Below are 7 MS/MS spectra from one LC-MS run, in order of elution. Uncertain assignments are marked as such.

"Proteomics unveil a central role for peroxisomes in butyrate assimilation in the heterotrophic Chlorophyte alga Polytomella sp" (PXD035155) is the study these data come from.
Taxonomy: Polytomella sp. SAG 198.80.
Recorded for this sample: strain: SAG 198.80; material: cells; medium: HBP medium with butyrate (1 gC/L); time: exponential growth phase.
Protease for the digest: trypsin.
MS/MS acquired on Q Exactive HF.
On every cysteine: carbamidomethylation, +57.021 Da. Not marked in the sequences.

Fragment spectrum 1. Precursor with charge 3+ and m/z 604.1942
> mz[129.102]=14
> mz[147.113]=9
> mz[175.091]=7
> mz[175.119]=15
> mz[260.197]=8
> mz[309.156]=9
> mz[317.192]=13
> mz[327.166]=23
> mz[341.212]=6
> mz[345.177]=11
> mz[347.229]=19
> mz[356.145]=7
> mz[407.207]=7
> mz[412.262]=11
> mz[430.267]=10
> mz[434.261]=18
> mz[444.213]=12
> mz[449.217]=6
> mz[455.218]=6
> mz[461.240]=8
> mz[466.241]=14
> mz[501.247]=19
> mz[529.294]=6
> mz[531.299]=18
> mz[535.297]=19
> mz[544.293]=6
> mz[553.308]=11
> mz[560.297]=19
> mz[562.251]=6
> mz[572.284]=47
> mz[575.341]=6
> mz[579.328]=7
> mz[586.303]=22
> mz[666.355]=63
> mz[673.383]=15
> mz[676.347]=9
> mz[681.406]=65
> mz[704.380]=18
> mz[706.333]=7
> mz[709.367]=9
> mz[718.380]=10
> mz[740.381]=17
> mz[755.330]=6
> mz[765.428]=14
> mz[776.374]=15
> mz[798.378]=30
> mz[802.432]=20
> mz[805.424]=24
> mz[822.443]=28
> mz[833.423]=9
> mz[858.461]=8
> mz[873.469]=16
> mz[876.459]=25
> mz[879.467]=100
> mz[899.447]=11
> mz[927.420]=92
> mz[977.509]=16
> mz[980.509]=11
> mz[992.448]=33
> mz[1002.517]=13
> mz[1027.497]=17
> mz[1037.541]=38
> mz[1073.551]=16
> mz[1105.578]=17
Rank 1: unassigned

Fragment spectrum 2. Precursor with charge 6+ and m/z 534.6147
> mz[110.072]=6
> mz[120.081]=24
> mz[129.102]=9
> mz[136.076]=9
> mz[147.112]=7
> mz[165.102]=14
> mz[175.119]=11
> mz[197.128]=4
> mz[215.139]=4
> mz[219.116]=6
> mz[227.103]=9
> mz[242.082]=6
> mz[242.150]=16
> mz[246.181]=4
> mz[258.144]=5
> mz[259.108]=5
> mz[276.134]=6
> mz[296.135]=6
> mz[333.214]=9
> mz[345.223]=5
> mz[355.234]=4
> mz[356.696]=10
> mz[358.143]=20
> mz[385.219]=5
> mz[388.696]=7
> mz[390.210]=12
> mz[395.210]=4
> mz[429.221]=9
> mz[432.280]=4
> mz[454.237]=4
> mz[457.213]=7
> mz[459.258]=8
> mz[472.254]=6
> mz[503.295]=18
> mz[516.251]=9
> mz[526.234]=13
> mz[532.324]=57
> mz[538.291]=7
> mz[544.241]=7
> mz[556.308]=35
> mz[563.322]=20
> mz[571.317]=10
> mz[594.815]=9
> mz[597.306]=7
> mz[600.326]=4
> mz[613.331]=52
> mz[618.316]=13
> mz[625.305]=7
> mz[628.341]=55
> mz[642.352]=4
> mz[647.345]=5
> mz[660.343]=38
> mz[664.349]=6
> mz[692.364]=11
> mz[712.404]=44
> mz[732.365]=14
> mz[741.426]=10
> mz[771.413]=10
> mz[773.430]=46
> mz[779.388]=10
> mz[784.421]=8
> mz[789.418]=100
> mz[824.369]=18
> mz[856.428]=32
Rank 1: no confident match

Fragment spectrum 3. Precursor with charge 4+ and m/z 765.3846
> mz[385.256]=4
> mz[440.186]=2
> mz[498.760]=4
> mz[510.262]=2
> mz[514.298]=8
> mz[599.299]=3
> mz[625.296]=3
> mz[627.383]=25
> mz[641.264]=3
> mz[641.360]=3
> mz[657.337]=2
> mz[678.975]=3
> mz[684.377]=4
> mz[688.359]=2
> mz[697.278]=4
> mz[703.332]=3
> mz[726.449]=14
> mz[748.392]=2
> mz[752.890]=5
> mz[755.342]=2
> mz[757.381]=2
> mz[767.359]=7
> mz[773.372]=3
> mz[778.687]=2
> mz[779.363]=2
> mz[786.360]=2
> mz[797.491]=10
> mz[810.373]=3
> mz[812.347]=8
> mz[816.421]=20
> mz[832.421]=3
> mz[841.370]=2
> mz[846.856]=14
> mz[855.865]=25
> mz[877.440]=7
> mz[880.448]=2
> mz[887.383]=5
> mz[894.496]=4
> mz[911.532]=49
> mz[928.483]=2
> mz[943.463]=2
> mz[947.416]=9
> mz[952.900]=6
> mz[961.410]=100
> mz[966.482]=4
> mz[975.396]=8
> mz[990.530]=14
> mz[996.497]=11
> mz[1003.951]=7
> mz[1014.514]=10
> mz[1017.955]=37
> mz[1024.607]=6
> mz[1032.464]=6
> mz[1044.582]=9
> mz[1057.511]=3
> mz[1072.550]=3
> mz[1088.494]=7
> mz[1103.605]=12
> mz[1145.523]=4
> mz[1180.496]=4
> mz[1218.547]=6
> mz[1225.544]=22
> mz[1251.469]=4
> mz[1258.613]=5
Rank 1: no confident match

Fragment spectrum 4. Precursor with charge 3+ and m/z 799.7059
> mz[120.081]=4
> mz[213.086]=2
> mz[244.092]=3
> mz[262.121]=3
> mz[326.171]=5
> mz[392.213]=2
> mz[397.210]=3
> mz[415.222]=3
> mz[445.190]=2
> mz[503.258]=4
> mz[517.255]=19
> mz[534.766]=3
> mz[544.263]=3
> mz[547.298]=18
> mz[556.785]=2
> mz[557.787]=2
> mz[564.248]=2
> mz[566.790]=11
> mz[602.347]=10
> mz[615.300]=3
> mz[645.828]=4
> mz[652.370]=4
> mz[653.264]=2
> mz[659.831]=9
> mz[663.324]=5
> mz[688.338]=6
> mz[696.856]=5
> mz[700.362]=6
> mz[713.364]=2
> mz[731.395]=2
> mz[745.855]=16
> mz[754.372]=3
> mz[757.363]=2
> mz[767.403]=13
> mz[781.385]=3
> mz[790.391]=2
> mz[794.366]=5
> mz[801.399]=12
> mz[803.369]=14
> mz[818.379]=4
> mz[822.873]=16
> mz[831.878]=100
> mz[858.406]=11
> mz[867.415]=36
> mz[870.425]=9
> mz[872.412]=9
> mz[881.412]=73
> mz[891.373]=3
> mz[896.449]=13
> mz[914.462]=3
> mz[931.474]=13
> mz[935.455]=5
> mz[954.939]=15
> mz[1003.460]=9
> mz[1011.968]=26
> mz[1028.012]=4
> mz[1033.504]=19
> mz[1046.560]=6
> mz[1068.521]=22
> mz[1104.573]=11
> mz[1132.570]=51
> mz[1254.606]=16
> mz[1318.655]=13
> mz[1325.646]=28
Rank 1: unknown

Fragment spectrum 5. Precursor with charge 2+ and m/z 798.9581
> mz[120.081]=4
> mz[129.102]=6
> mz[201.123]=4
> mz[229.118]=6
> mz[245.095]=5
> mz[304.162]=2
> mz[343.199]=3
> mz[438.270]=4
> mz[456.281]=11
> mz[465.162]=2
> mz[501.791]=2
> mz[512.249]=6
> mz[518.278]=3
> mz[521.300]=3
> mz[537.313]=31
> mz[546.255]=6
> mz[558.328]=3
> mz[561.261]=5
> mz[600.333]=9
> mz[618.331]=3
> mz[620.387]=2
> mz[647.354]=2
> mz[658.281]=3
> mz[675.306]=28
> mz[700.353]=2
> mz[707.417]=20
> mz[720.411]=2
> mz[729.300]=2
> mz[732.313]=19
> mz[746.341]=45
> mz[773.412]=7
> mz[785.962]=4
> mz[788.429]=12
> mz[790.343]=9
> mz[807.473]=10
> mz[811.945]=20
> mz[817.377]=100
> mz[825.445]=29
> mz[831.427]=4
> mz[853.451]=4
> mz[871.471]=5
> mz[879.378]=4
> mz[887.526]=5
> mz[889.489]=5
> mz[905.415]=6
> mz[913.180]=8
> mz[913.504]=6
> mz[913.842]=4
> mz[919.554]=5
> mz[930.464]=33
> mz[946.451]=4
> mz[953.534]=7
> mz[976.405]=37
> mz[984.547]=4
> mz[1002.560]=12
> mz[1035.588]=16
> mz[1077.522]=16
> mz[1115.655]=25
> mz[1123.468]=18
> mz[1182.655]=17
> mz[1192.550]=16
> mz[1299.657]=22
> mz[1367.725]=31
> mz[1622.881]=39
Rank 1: unidentified

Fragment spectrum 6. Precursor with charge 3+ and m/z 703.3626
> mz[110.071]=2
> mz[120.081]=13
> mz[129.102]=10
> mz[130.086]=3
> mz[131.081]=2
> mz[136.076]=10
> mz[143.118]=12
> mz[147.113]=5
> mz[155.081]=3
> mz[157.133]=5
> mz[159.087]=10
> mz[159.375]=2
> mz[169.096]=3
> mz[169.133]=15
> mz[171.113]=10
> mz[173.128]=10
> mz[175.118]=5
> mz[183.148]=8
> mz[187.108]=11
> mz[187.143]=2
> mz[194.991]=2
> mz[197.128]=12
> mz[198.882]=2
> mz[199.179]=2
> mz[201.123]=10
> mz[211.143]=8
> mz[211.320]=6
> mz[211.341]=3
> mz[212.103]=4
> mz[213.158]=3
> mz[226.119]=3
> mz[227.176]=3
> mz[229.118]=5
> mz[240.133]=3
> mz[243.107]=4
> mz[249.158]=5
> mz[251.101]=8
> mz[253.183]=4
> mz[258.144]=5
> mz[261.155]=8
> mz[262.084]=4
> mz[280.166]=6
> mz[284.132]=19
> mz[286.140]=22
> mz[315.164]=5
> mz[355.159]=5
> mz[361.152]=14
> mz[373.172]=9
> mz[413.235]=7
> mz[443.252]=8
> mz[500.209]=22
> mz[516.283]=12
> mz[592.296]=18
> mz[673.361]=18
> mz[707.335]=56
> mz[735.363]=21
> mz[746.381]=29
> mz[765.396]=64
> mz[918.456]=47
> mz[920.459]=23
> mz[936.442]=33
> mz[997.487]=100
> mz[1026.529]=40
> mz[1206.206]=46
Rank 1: unidentified

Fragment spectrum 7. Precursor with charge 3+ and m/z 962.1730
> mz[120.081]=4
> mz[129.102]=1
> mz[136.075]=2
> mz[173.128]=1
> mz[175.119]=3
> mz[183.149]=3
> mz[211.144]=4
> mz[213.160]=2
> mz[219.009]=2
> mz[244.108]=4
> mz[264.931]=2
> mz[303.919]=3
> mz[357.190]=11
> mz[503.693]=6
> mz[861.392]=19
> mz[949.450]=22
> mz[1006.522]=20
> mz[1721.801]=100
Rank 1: GWLVLLPILSAPFVYEHCIADDVTR
Reliability: 0.60
Identified fragments: 175.119: y1+; 949.450: y8+; 1721.801: y14+; 861.392: y14++; 244.108: b2+; 357.190: b3+; 183.149: int. LP-CO; 211.144: int. LP; 213.160: int. LV; 120.081: immonium F; 136.075: immonium Y